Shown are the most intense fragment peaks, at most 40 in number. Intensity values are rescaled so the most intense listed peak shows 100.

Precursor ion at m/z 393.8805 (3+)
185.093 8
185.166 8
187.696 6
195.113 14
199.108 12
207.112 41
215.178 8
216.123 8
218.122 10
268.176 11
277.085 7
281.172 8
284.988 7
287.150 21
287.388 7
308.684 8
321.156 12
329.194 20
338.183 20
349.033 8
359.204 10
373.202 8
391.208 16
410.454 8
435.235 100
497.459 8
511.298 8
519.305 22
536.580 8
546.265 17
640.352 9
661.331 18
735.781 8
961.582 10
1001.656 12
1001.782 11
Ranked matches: {"SFRKPEPYR": "high, 99%"}
Precursor error: +0.0 ppm
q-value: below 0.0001
Species: Chlorobaculum tepidum
Neutral mass: 1178.620 Da
Order not shown by the fragments: S1-R3, Y8-R9
Fragment ions:
a2 207.112
y3^2+ 218.122
b5^2+ 308.684
y2-NH3 321.156
y2 338.183
b6^2+ 373.202
b3 391.208
y3 435.235
internal RKPE 511.298
b4 519.305
y4-H2O 546.265
y5 661.331

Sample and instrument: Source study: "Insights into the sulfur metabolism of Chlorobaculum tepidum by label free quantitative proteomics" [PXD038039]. The sample comes from Chlorobaculum tepidum TLS. Experimental condition: material: whole cell lysate; time: 40 hours post incubation. Peptides were generated by digestion with trypsin. For these spectra the fragmentation method was HCD.